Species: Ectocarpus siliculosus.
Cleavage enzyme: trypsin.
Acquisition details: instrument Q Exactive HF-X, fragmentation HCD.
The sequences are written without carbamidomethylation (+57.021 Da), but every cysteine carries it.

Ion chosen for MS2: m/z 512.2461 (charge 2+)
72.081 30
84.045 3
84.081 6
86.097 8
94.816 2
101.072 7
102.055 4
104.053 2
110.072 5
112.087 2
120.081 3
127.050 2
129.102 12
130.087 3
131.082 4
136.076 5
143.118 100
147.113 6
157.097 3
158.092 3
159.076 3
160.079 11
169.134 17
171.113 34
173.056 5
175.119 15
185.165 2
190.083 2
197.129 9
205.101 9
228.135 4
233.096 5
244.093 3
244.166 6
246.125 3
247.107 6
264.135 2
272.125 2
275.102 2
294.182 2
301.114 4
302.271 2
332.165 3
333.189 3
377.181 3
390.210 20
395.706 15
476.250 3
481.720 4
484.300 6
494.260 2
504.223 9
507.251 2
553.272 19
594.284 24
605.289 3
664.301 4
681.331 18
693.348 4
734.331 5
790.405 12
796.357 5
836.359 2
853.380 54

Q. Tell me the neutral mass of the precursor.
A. Evaluating 2 × (m/z − 1.00728) gives 1022.478 Da.

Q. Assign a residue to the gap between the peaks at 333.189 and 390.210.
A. The distance between the peaks is 57.021, which fits the residue mass of glycine (G), 57.021.

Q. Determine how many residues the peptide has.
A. It has 10 residues.

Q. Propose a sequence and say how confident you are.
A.
#1 AVGDQYGGTR (confidence 99%)

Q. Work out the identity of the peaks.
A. 175.119 y1, 333.189 y3, 390.210 y4, 553.272 y5, 681.331 y6, 796.357 y7, 853.380 y8, 171.113 b2, 228.135 b3, 158.092 y1-NH3, 664.301 y6-NH3, 332.165 y6-H2O(2+), 836.359 y8-NH3, 143.118 a2, 129.102 internal VG-CO, 131.082 internal GT-CO, 157.097 internal VG, 159.076 internal GT, 173.056 internal GD, 244.093 internal DQ, 272.125 internal VGD, 301.114 internal GDQ, 72.081 Imm-V, 84.045 Imm-Q-NH3, 101.072 Imm-Q, 112.087 Imm-R-NH3, 136.076 Imm-Y

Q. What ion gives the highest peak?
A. The peak at m/z 143.118 is assigned to a2, which represents the first 2 residues (AV), charge 1+, minus CO.

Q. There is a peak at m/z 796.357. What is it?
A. Peak m/z 796.357 -> y7: the last 7 residues (DQYGGTR), charge 1+.

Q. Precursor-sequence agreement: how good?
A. The computed m/z is 512.2463; the error is therefore -0.5 ppm.

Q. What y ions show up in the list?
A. y1, y3, y4, y5, y6, y7 and y8.